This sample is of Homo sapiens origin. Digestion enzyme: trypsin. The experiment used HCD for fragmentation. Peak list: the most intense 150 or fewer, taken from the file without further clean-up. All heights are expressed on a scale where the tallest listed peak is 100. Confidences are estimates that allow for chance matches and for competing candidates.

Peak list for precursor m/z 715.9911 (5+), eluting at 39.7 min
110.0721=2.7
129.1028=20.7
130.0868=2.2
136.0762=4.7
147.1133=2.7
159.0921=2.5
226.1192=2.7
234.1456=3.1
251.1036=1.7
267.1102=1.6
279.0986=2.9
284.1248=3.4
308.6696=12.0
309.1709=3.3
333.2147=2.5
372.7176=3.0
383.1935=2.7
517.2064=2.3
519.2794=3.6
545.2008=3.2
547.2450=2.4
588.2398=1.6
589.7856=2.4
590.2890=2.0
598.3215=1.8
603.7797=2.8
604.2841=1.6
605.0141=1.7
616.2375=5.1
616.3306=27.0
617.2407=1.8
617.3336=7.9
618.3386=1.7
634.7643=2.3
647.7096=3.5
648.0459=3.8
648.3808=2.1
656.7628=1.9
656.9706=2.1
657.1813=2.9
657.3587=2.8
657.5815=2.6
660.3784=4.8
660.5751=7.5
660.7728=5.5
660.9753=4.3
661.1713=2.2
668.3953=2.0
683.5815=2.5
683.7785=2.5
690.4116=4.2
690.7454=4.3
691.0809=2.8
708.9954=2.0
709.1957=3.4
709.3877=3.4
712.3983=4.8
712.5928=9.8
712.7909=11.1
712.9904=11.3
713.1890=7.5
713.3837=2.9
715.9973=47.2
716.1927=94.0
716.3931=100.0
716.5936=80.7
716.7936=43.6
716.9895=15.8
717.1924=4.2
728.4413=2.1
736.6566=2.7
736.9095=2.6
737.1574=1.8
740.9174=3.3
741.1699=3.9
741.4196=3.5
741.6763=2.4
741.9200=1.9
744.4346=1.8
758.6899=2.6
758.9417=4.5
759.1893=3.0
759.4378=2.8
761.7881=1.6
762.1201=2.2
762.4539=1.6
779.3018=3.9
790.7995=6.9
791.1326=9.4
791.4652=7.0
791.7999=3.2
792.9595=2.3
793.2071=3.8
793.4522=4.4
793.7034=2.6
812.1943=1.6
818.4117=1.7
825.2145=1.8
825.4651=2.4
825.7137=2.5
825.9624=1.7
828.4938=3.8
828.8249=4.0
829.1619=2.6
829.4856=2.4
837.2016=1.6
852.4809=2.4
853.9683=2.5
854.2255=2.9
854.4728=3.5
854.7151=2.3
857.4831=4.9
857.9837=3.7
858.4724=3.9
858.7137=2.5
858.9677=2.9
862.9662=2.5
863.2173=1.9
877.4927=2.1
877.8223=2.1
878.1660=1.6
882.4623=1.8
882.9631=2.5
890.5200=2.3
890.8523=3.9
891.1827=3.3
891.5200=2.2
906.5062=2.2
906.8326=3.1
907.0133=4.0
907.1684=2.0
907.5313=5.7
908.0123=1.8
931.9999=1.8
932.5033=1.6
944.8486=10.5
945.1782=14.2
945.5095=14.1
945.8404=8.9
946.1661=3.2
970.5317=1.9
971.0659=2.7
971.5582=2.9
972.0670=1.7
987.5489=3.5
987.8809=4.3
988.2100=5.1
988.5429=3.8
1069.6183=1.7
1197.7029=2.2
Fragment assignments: 147.1133 y1 | 234.1456 y2 | 333.2147 y3 | 519.2794 y5 | 616.3306 y6 | 308.6696 y6^2 | 744.4346 y7 | 372.7176 y7^2 | 857.4831 y17^2 | 907.0133 y18^2 | 605.0141 y18^3 | 971.0659 y19^2 | 647.7096 y19^3 | 690.4116 y20^3 | 761.7881 y22^3 | 790.7995 y23^3 | 828.4938 y24^3 | 890.5200 y25^3 | 660.3784 y30^5 | 279.0986 b2 | 545.2008 b4 | 616.2375 b5 | 779.3018 b6 | 547.2450 b8^2 | 603.7797 b9^2 | 818.4117 b13^2 | 882.4623 b14^2 | 931.9999 b15^2 | 877.4927 b23^3 | 906.5062 b24^3 | 944.8486 b25^3 | 987.5489 b26^3 | 129.1028 y1-H2O | 130.0868 y1-NH3 | 598.3215 y6-H2O | 251.1036 a2 | 517.2064 a4 | 588.2398 a5 | 712.3983 prec-H2O^5 | 712.5928 prec-NH3^5 | 715.9973 prec^5 | 267.1102 internal-EH | 284.1248 internal-PGE | 383.1935 internal-PGEV | 110.0721 imm(H) | 136.0762 imm(Y) | 159.0921 imm(W) | 309.1709 y6^2 isotope | 604.2841 b9^2 isotope | 617.2407 b5 isotope | 617.3336 y6 isotope | 618.3386 y6 2nd isotope | 648.0459 y19^3 isotope | 648.3808 y19^3 2nd isotope | 660.5751 y30^5 isotope | 660.7728 y30^5 2nd isotope | 660.9753 y30^5 3rd isotope | 690.7454 y20^3 isotope | 691.0809 y20^3 2nd isotope | 712.7909 prec-NH3^5 isotope | 712.9904 prec-NH3^5 2nd isotope | 713.1890 prec-NH3^5 3rd isotope | 716.1927 prec^5 isotope | 716.3931 prec^5 2nd isotope | 716.5936 prec^5 3rd isotope | 762.1201 y22^3 isotope | 762.4539 y22^3 2nd isotope | 791.1326 y23^3 isotope | 791.4652 y23^3 2nd isotope | 791.7999 y23^3 3rd isotope | 828.8249 y24^3 isotope | 829.1619 y24^3 2nd isotope | 857.9837 y17^2 isotope | 877.8223 b23^3 isotope | 882.9631 b14^2 isotope | 890.8523 y25^3 isotope | 891.1827 y25^3 2nd isotope | 891.5200 y25^3 3rd isotope | 906.8326 b24^3 isotope | 907.1684 b24^3 2nd isotope | 932.5033 b15^2 isotope | 945.1782 b25^3 isotope | 945.5095 b25^3 2nd isotope | 945.8404 b25^3 3rd isotope | 987.8809 b26^3 isotope | 988.2100 b26^3 2nd isotope | 988.5429 b26^3 3rd isotope
Putative peptide: YDEHAYKWLSTLKKVGIVRLTGASDKPGEVSK (confidence 99%)
Modifications: none
Molecular formula: C162H259N43O48
Share of listed intensity explained: 76%
Backbone bonds with an ion: 20 of 31
Protein's organism: Homo sapiens
Precursor neutral mass: 3574.919 Da
Order not fixed by the main ion series: Y1-D2, E3-H4, T11-L12, G16-A23, G28-E29